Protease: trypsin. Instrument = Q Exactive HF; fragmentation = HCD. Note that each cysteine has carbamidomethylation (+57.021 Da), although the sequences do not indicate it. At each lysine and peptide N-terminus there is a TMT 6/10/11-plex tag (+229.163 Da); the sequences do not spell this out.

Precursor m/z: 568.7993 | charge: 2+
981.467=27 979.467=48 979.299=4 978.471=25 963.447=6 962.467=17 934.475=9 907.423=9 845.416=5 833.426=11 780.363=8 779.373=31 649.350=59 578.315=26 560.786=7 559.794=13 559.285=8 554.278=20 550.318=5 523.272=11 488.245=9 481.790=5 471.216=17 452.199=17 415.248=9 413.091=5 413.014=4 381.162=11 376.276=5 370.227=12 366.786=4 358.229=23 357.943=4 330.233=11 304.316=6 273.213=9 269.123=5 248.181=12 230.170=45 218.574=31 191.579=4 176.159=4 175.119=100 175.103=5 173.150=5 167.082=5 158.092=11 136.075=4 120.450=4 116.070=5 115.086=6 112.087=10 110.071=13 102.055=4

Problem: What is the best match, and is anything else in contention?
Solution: QGYAPSER
Probability correct: 99%

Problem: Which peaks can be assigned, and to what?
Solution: 175.119 is y1 | 488.245 is y4 | 559.285 is y5 | 779.373 is y7 | 358.229 is b1 | 415.248 is b2 | 578.315 is b3 | 649.350 is b4 | 833.426 is b6 | 962.467 is b7 | 158.092 is y1-NH3 | 471.216 is y4-NH3 | 330.233 is a1 | 550.318 is a3 | 559.794 is prec-H2O++ | 102.055 is Imm-E | 112.087 is Imm-R-NH3 | 136.075 is Imm-Y | 230.170 is cleaved tag